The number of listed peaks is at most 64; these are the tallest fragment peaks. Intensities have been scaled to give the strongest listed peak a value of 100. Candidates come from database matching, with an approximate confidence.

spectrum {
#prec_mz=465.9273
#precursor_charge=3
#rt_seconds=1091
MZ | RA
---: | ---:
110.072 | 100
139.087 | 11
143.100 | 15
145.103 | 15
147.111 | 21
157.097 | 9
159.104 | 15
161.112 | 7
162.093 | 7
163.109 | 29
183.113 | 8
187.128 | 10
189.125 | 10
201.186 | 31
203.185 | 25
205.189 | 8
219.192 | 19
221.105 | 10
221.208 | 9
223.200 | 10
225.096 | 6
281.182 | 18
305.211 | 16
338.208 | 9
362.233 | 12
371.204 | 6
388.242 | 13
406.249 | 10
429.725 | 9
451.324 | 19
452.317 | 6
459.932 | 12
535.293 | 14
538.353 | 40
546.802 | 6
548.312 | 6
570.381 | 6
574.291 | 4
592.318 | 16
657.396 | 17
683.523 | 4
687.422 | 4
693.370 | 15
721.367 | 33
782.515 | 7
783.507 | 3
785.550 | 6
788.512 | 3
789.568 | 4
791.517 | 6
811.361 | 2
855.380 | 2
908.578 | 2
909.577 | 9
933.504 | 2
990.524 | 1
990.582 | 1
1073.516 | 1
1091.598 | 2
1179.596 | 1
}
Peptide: (+304.21)-TEGEHSK(+304.21) [98%]
Modified residues: an iTRAQ 8-plex tag on the N-terminus and an iTRAQ 8-plex tag on K7; Chemical formula: C45[13C]14H98N16[15N]2O20; Theoretical neutral mass: 1394.7615 Da; Backbone bonds with an ion: 6 of 6; Protein: TIP41-like protein (TIPRL, O75663); Residues: 96-102; Taxon: Homo sapiens; Precursor neutral mass: 1394.760 Da; Stretches of unproven order: none
Fragment matches:
H immonium 110.072
whole tag 305.211
y(3)^2 338.208
b(5)^2 429.725
y(1) 451.324
p-H2O^3 459.932
b(2) 535.293
y(2) 538.353
b(3) 592.318
y(3)-H2O 657.396
a(4) 693.370
b(4) 721.367
y(6) 990.524

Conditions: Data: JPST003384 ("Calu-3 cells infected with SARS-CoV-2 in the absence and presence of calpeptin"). Sample organism: Homo sapiens. Experimental condition: strain: Calu-3; material: cells. The peptides come from proteins digested with trypsin. Which instrument? TripleTOF 5600.